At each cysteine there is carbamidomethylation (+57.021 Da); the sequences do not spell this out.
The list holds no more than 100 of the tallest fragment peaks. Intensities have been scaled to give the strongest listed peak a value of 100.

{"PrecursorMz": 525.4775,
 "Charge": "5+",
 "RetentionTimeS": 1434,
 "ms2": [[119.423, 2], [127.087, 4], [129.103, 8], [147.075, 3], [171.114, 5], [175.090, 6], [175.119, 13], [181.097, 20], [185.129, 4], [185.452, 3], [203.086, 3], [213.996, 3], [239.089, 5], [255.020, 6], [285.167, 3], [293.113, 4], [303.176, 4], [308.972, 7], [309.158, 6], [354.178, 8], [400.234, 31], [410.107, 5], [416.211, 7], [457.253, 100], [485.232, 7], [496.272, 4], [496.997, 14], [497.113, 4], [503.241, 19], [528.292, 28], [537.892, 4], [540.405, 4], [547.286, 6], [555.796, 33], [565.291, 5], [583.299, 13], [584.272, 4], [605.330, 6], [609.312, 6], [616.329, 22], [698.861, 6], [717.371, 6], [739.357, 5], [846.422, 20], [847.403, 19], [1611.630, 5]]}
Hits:
* RQMSLTEKGGQPTVPRQNSAGPQR - almost certain
Modified residues: none | Elemental formula: C107H183N39O36S | Theoretical neutral mass: 2622.3409 Da | Error: +3.9 ppm | Intensity explained: 66% | Source protein: Disabled homolog 2-interacting protein (DAB2IP, Q5VWQ8) | Residues: 892-915 | Taxon: Homo sapiens | Precursor neutral mass: 2622.351 Da
Ions assigned:
y(1) 175.119
b(2) 285.167
y(2) 303.176
internal AGPQ 354.178
y(3) 400.234
b(3) 416.211
y(4) 457.253
b(4)-H2O 485.232
b(4) 503.241
y(5) 528.292
y(10)-NH3 2+ 547.286
y(10) 2+ 555.796
internal PRQNS 583.299
y(11) 2+ 605.330
b(5) 616.329
b(13)-H2O 2+ 698.861
b(6) 717.371
b(7) 846.422

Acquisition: Taxon: Homo sapiens. Digestion enzyme: trypsin. Fragmentation by HCD.